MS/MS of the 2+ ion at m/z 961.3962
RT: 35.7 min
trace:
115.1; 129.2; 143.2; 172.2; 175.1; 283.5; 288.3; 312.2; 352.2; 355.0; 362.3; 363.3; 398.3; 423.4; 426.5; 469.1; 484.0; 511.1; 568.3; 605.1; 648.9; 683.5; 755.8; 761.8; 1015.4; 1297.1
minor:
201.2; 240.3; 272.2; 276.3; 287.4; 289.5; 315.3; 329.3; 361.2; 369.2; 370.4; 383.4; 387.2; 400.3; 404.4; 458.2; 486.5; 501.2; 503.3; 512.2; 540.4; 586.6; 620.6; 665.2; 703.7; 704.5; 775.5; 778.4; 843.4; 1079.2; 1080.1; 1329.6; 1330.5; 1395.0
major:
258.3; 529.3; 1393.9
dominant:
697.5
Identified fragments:
175.1,y1
276.3,y2
404.4,y3
503.3,y4
778.4,y6
540.4,y9 2+
648.9,y11 2+
697.5,y12 2+
761.8,y13 2+
143.2,b2
272.2,b3
400.3,b4
529.3,b5
843.4,b8
258.3,y2-H2O
387.2,y3-NH3
512.2,b5-NH3
665.2,b7-H2O
115.1,a2
501.2,a5
Suggested sequence: AAEQEPGC(cam)PGM(ox)C(cam)DVQTR
Probability correct: 0.99
Calculated monoisotopic mass: 1920.7764 Da
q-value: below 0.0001
Measured neutral mass: 1920.778 Da
Residues the ladder does not order: G7-C8, P9-M11, C12-D13

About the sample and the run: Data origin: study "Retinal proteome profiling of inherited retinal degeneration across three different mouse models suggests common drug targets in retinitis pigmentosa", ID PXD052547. Source species: Mus musculus. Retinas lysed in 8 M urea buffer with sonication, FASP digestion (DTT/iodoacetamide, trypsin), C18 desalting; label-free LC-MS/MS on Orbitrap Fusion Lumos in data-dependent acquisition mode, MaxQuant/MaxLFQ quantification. Sample details: material: retina; genotype: RhoP23H/WT heterozygous; health: retinitis pigmentosa model (autosomal dominant). The protease here was trypsin. The instrument in this experiment was Orbitrap Fusion Lumos; ions were fragmented by HCD. Fragment m/z values are accurate only to about 0.5.